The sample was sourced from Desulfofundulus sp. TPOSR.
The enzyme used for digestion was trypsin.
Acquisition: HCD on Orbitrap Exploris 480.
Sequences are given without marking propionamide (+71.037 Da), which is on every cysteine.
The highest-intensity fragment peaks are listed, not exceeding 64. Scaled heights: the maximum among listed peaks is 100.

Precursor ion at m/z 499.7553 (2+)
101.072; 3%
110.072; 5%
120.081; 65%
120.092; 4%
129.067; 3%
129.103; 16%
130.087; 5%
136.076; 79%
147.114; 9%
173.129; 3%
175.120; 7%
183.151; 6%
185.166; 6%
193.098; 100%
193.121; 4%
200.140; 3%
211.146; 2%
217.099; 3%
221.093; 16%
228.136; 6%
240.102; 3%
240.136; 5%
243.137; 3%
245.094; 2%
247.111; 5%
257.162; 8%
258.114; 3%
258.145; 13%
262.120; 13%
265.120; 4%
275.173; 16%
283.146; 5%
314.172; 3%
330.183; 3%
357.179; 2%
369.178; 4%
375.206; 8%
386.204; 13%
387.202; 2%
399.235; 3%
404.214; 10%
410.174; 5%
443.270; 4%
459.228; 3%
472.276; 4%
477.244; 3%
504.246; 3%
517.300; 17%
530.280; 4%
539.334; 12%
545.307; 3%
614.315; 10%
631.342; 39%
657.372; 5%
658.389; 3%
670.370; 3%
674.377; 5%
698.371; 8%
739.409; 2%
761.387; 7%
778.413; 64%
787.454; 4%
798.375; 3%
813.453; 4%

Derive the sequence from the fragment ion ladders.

Neutral mass 997.496 Da (precursor m/z 499.7553, 2+).

Reading the y ions from the C-terminus, with water plus a proton (19.018) as the start:
y1 147.114: +128.096 = K
y2 275.173: +128.059 = Q
y3 404.214: +129.041 = E
y4 517.300: +113.086 = L/I
y5 631.342: +114.042 = N
y6 778.413: +147.071 = F
From the last y ion to the whole peptide (MH+): 220.09 = a gap (could be G + Y, in either order)

Sequence with mass gaps: <220.09>FNLEQK. L is written for L/I.

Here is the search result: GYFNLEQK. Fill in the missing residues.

GY weighs 220.085, for the gap of 220.09.
Peptide mass: 997.487 Da (calculated).

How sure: 0.99
Peak assignments: [(101.072, "Q immonium"), (120.081, "F immonium"), (129.103, "y1-H2O"), (130.087, "y1-NH3"), (136.076, "Y immonium"), (147.114, "y1"), (193.098, "a2"), (200.140, "internal NL-CO"), (221.093, "b2"), (228.136, "internal NL"), (243.137, "internal LE"), (257.162, "y2-H2O"), (258.145, "y2-NH3"), (262.120, "internal FN"), (275.173, "y2"), (357.179, "internal NLE"), (375.206, "internal FNL"), (386.204, "y3-H2O"), (404.214, "y3"), (504.246, "internal FNLE"), (517.300, "y4"), (614.315, "y5-NH3"), (631.342, "y5"), (761.387, "y6-NH3"), (778.413, "y6")]